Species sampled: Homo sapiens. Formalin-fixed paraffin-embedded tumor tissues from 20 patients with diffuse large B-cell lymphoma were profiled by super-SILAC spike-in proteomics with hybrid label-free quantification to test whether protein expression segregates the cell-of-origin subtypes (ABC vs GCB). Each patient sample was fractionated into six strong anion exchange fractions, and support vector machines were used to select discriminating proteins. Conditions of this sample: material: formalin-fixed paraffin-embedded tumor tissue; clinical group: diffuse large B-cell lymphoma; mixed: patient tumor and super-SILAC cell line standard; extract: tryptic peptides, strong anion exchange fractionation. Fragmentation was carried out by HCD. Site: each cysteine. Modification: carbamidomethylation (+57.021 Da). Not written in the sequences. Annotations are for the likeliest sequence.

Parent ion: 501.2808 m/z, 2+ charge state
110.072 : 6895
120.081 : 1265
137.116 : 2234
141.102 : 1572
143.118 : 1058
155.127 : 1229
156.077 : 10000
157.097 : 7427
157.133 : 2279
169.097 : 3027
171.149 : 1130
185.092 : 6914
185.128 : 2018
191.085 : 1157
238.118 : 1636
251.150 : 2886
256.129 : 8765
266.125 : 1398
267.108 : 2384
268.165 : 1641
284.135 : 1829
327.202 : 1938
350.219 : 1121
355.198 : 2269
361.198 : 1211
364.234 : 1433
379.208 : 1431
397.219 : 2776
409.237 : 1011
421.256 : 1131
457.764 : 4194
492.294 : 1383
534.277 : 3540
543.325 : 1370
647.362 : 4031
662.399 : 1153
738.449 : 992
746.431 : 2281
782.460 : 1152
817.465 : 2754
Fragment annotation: 110.072 = H immonium | 141.102 = int. PA-CO | 156.077 = y1 | 157.097 = a2 | 169.097 = int. PA | 185.092 = b2 | 238.118 = b3-H2O | 251.150 = int. LH | 256.129 = b3 | 266.125 = y2-H2O | 267.108 = y2-NH3 | 268.165 = int. PAV | 284.135 = y2 | 327.202 = a4 | 350.219 = int. VLH | 355.198 = b4 | 364.234 = int. LHL | 379.208 = y3-H2O | 397.219 = y3 | 409.237 = y7²⁺ | 421.256 = int. AVLH | 457.764 = y8²⁺ | 492.294 = int. LHLQ | 534.277 = y4 | 647.362 = y5 | 746.431 = y6 | 817.465 = y7
Suggested sequence: SPAVLHLQH
Estimated probability: 99%
Modifications: none; Calculated monoisotopic mass: 1000.5454 Da; Error: +1.6 ppm; Share of listed intensity explained: 83%; Protein match: Phosphatidylinositol 3,4,5-trisphosphate 5-phosphatase 1 (INPP5D, Q92835); Location: 1147-1155; Stretches of unproven order: none